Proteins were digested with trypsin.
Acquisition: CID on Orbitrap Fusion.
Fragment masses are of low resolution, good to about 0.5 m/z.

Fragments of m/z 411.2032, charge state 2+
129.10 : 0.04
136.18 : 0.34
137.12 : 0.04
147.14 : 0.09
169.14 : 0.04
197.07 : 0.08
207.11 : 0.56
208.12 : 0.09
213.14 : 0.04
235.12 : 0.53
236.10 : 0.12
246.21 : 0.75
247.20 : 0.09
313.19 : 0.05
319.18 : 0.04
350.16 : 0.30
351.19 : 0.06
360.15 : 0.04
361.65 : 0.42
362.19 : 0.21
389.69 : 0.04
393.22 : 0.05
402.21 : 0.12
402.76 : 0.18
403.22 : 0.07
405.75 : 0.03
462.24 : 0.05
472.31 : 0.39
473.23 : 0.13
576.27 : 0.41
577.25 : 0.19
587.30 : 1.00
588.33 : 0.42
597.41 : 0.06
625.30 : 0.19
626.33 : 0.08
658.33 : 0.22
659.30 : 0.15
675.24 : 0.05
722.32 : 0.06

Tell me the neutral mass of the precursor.
By the relation M = (m/z − 1.00728) × 2, M is 820.392 Da.

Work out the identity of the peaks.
{"587.30": "y5", "246.21": "y2", "207.11": "a2", "235.12": "b2", "588.33": "y5 isotope", "576.27": "b5", "472.31": "y4", "350.16": "b3", "658.33": "y6", "577.25": "b5 isotope", "473.23": "y4 isotope", "402.21": "parent-H2O++", "147.14": "y1", "351.19": "b3 isotope", "675.24": "b6", "129.10": "y1-H2O"}

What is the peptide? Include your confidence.
YADPEVK
Chance of being right: 99%